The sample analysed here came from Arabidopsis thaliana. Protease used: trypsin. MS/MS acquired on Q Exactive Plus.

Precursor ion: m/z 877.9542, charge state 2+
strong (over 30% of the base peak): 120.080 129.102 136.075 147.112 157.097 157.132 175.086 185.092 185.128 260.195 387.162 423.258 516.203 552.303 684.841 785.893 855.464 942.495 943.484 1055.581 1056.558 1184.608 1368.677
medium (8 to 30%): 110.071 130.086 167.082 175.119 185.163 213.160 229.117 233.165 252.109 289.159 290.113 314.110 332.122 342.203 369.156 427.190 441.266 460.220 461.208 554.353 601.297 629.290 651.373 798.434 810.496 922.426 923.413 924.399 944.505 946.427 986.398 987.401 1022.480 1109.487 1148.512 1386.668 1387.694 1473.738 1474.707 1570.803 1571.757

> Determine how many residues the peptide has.
It contains 15 residues.

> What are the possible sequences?
AIPSW[Oxidation]ELSGFVEYIK
Certainty: fairly high, 85%

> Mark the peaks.
* 120.080 = immonium F
* 129.102 = y1-18
* 130.086 = y1-17
* 136.075 = immonium Y
* 147.112 = y1
* 157.097 = int(PS-28)
* 157.132 = a2
* 167.082 = int(PS-18)
* 185.092 = int(PS)
* 185.128 = b2
* 229.117 = int(VE)
* 260.195 = y2
* 290.113 = int(SW[Oxidation])
* 332.122 = int(W[Oxidation]E)
* 423.258 = y3
* 552.303 = y4
* 629.290 = int(PSW[Oxidation]EL)
* 651.373 = y5
* 684.841 = y11-18^2+
* 785.893 = y13^2+
* 798.434 = y6
* 855.464 = y7
* 942.495 = y8
* 1055.581 = y9
* 1184.608 = y10
* 1368.677 = y11-18
* 1386.668 = y11
* 1473.738 = y12
* 1570.803 = y13

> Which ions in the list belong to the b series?
b2.